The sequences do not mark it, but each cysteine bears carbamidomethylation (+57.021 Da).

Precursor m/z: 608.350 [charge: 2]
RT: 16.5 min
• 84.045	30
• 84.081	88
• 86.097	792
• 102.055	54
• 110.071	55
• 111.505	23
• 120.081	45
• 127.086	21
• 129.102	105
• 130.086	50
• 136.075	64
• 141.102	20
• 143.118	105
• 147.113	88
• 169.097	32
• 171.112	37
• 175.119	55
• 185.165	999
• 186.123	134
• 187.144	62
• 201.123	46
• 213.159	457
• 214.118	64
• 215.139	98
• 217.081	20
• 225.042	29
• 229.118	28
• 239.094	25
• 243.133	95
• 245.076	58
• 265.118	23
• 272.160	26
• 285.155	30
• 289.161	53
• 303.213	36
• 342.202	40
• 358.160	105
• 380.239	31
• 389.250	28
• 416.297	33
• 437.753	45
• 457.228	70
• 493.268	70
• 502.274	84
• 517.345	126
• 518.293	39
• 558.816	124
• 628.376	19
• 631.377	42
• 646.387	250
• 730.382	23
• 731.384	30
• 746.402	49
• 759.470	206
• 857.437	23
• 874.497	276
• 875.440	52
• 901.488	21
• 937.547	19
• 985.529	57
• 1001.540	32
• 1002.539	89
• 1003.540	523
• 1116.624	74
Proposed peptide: VLEDIETLRK
Confidence: 0.99
Modifications: none; Calculated monoisotopic mass: 1214.6871 Da; Intensity explained: 80%; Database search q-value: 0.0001; Measured neutral mass: 1214.685 Da; Order not shown by the fragments: none
Peak labels: 147.113 y1; 303.213 y2; 416.297 y3; 517.345 y4; 646.387 y5; 759.470 y6; 380.239 y6^2; 874.497 y7; 437.753 y7^2; 1003.540 y8; 502.274 y8^2; 1116.624 y9; 558.816 y9^2; 213.159 b2; 342.202 b3; 457.228 b4; 129.102 y1-18; 130.086 y1-17; 628.376 y5-18; 985.529 y8-18; 493.268 y8-18^2; 185.165 a2; 187.144 internal TL-28; 201.123 internal DI-28; 215.139 internal TL; 217.081 internal ED-28; 229.118 internal DI; 243.133 internal LE; 245.076 internal ED; 358.160 internal LED; 84.045 imm. E-18; 84.081 imm. K-17; 86.097 imm. L/I; 102.055 imm. E

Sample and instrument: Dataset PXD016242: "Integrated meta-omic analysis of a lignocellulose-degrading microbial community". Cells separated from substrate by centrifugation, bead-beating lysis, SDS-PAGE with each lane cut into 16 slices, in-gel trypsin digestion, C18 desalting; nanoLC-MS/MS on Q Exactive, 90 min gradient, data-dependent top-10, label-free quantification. Recorded for this sample: organism: SEM1b microbial consortium (Ruminiclostridium thermocellum, Coprothermobacter proteolyticus, Methanothermobacter thermautotrophicus and others); material: cells from culture; medium: spruce cellulose medium; time: 13 h. Proteins were cut into peptides with trypsin. Fragment spectra were generated by HCD and measured on Q Exactive.